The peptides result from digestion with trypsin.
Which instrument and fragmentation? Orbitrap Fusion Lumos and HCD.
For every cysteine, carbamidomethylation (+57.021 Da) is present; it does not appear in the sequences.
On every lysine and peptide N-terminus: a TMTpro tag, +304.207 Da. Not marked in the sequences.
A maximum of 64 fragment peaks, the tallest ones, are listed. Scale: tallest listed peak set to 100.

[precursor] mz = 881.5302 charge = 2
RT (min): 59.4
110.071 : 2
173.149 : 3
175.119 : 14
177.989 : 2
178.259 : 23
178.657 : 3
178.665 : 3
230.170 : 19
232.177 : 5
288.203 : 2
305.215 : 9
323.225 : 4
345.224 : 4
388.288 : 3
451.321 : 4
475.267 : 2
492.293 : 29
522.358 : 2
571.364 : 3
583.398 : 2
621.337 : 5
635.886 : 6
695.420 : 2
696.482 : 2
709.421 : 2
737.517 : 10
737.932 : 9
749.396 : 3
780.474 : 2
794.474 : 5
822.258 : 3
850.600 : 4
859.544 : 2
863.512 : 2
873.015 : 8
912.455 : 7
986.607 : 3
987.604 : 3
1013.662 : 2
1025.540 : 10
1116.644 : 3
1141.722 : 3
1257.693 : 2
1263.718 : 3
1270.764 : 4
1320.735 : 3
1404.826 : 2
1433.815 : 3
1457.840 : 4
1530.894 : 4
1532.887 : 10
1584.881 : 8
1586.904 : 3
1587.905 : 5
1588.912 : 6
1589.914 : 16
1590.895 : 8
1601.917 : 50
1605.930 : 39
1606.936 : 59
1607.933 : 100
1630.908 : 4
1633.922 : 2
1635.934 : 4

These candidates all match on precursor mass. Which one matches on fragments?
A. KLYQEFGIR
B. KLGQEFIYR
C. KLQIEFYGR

A, that is, KLYQEFGIR. The b and y ions that match come to 18 for A, 6 for B and 7 for C.

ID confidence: 99%
What each peak is: y4 492.293 | y1 175.119 | y8 1025.540 | b1 737.517 | intact tag 305.215 | b7 2+ 737.932 | parent-NH3 2+ 873.015 | y7 912.455 | b5 2+ 635.886 | y5 621.337 | b8 2+ 794.474 | y3 345.224 | b5 1270.764 | b7-NH3 1457.840 | b2 850.600 | b4 2+ 571.364 | y6 749.396 | b4 1141.722 | y4-NH3 475.267 | b3 1013.662 | y2 288.203 | b6 2+ 709.421